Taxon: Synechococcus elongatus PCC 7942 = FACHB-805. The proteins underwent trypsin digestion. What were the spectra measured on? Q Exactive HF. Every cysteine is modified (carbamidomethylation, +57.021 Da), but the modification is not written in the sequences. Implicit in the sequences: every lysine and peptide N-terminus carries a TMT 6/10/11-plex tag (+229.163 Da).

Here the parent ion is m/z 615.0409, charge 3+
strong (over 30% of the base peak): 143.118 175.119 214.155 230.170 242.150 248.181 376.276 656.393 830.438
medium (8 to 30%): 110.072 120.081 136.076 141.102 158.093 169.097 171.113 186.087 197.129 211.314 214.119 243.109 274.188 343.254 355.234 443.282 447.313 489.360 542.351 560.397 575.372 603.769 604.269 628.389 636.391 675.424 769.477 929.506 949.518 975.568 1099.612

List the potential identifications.
AAAVNIVPTTTGAAK (0.99)

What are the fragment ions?
230.170: cleaved tag
242.150: internal AAV
376.276: y1
443.282: b3
447.313: y2
542.351: b4
575.372: y4
656.393: b5
769.477: b6
975.568: y8

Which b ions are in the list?
b3, b4, b5 and b6.

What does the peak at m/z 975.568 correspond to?
Identity of m/z 975.568: y8 - the last 8 residues (PTTTGAAK), charge 1+.

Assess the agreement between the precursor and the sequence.
Against the calculated m/z of 615.0400, the error is +1.5 ppm.

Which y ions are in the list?
y1, y2, y4 and y8.